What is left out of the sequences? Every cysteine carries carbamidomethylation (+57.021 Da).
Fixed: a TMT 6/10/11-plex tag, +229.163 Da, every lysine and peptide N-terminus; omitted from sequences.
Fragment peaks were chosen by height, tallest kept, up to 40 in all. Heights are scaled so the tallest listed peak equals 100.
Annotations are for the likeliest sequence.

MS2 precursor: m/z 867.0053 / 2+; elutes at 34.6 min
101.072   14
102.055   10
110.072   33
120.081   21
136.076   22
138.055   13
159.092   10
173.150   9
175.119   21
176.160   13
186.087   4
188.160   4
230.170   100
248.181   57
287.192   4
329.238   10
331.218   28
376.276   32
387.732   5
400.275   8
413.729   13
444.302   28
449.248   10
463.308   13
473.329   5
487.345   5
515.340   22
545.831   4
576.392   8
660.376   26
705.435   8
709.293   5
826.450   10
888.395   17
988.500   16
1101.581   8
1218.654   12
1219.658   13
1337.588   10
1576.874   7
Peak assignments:
- y1, 376.276
- y2, 463.308
- y3, 576.392
- y4, 705.435
- y8, 1218.654
- b1, 331.218
- b2, 444.302
- b3, 515.340
- a3, 487.345
- immonium E, 102.055
- immonium W, 159.092
- cleaved tag, 230.170
- y8 isotope, 1219.658
Assignment: TLAPTWEELSK (very strong)
PTMs: only the fixed ones
Intensity explained: 44%
Cleavages seen: 7 of 10
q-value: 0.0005
Protein's organism: Homo sapiens
Precursor neutral mass: 1731.996 Da
Another precursor seems to contribute: LTESPCALVASQYGWSGNM[Oxidation]ER [z=3] - y1 175.119, b4 660.376, y6 709.293, b7 988.500, b8 1101.581

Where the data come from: The sample was sourced from Homo sapiens. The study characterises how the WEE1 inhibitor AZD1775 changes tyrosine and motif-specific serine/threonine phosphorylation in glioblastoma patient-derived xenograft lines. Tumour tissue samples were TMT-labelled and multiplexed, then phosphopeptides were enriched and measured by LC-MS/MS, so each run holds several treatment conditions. The protein sample was treated with trypsin for digestion. The data were collected using HCD fragmentation.